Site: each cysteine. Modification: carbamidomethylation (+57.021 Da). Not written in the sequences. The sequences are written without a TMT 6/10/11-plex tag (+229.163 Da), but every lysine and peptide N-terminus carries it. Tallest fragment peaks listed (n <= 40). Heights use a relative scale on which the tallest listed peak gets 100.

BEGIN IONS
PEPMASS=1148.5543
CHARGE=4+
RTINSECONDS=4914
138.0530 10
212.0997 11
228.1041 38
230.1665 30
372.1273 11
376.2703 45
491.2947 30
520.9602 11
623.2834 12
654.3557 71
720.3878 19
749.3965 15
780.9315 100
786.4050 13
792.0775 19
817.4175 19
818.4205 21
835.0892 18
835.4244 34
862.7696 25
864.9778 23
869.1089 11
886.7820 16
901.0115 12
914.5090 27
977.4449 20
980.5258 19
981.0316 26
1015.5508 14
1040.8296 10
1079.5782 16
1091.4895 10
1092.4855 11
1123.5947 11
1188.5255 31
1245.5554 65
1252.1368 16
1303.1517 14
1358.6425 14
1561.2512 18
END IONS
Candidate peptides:
* ADKGEEKDPAVMAQSEETAAEEDLLGPNCYYDK with an M+1 precursor 0.80
Precursor neutral mass: 4590.188 Da (M+1 peak)
Ions assigned: 376.27 = y1 | 491.29 = y2 | 654.36 = y3 | 817.42 = y4 | 977.44 = y5 | 1091.49 = y6 | 1245.56 = y8 | 623.28 = y8^2 | 1358.64 = y9 | 780.93 = b8^2 | 520.96 = b8^3 | 864.98 = b10^2 | 914.51 = b11^2 | 1015.55 = b13^2 | 1079.58 = b14^2 | 792.08 = b16^3 | 1252.14 = b17^2 | 835.09 = b17^3 | 212.10 = internal PN | 372.13 = internal PNC | 230.17 = cleaved tag | 818.42 = y4+i | 835.42 = b17^3+i | 1092.49 = y6+i

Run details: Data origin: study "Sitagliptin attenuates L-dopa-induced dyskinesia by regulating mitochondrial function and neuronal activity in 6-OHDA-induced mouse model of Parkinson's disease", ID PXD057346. The sample was prepared from Mus musculus. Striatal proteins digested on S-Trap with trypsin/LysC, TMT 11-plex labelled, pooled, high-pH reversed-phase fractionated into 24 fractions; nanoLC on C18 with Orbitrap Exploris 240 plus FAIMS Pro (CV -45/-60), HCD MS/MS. Conditions of this sample: run type: fraction series; material: striatum; mixed conditions: vehicle + L-dopa and sitagliptin + L-dopa; fraction: fraction 03. For digestion, trypsin was used. Instrument: Orbitrap Exploris 240, HCD.